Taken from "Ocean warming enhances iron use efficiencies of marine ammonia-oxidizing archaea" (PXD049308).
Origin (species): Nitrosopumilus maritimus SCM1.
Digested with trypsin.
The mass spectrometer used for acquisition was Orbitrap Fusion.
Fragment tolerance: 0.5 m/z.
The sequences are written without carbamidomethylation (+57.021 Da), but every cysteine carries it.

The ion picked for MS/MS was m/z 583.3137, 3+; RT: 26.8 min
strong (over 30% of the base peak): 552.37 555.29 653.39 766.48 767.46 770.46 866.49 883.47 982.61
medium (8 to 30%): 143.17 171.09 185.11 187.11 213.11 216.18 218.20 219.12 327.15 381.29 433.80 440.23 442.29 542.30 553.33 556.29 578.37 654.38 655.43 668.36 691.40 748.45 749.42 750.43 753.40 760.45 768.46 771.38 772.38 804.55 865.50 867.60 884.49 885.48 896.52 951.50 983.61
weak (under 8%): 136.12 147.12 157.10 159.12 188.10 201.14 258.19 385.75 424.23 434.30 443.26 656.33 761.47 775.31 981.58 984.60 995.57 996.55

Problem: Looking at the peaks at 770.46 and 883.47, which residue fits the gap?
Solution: A difference of 113.01 is observed; it matches leucine or isoleucine (L/I), residue mass 113.08.

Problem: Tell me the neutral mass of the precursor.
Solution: 1746.919 Da, where the mass equals 3 times (m/z − 1.00728).

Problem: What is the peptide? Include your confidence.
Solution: SKPDNIDLVLTGNYAK
Estimated confidence: 99%

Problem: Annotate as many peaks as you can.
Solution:
imm Y: 136.12
y1: 147.12
b3(2+): 157.10
y2-NH3: 201.14
b2: 216.18
y2: 218.20
y3: 381.29
b7(2+): 385.75
y8-H2O(2+): 424.23
b8(2+): 442.29
b5: 542.30
y5: 552.37
y5 isotope: 553.33
y6: 653.39
y6 isotope: 654.38
y7-H2O: 748.45
y7-NH3: 749.42
y7-NH3 isotope: 750.43
b7-NH3: 753.40
y7: 766.48
y7 isotope: 767.46
b7: 770.46
b7 isotope: 771.38
y8: 865.50
b8: 883.47
b8 isotope: 884.49
b9: 982.61
b9 isotope: 983.61

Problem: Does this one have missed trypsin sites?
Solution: Count: 0.

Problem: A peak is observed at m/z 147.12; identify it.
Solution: m/z 147.12 is identified as y1, representing the last residue (K), charge 1+.

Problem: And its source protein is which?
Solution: Cob(I)alamin adenosyltransferase (Nmar_0078, A9A117), residues 129 to 144.